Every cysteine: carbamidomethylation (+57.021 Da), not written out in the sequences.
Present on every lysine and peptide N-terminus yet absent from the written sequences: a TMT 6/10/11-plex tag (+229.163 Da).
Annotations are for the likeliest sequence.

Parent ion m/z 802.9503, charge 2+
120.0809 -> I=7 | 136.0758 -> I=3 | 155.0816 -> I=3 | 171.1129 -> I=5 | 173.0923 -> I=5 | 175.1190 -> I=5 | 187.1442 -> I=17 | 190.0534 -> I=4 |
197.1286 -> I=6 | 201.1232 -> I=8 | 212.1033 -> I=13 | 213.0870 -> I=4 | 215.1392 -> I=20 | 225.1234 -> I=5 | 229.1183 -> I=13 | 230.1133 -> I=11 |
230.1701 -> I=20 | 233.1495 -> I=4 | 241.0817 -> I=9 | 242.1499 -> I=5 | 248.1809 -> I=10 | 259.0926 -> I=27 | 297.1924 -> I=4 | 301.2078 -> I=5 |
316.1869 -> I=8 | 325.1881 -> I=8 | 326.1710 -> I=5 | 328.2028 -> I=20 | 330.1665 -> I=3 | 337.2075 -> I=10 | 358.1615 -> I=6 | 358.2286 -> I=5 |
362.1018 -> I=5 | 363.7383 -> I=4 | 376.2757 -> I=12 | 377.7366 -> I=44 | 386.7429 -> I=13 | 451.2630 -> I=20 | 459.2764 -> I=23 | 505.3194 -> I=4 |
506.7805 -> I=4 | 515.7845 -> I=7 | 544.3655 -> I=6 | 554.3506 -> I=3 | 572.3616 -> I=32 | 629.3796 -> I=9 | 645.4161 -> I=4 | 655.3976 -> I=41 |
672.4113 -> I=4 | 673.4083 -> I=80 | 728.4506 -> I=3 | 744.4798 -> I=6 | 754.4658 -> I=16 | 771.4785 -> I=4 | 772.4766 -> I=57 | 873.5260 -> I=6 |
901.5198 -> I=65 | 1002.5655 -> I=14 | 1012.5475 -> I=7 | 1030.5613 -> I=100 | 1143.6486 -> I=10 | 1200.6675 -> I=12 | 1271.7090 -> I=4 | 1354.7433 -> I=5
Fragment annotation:
y(2): 233.15
b(1): 301.21
b(2): 358.23
b(3): 459.28
b(4): 572.36
b(5): 673.41
b(6): 772.48
b(7): 901.52
b(8): 1030.56
b(9): 1143.65
b(10): 1200.67
b(11): 1271.71
y(2)-H2O: 215.14
y(3)-H2O: 316.19
b(4)-H2O: 554.35
b(5)-H2O: 655.40
b(6)-H2O: 754.47
b(8)-H2O: 1012.55
b(12)-H2O: 1354.74
a(4): 544.37
a(5): 645.42
a(6): 744.48
a(7): 873.53
a(8): 1002.57
internal-AT-H2O: 155.08
internal-LG: 171.11
internal-AT: 173.09
internal-TV: 201.12
internal-GAT-H2O: 212.10
internal-VE: 229.12
internal-GAT: 230.11
internal-EE-H2O: 241.08
internal-LGA: 242.15
internal-EE: 259.09
internal-TVE: 330.17
internal-VEE: 358.16
tag ion: 230.17
Best match: AGTLTVEELGATLT
Conf.: very high
Next best: none
Modifications: only the fixed ones | Monoisotopic mass: 1603.8872 Da | Error: -0.7 ppm | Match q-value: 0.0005 | Protein's organism: Homo sapiens | Residues the ladder does not order: L13-T14

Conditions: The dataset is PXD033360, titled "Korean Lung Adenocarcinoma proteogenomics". The origin of the sample is Homo sapiens. The sample: material: lung tissue; clinical group: never-smoker lung adenocarcinoma without EGFR or ALK alteration; extract: tryptic peptides, high-pH reversed-phase fraction, global proteome; fraction: 9. Cleavage enzyme: trypsin. Setup: Q Exactive, HCD.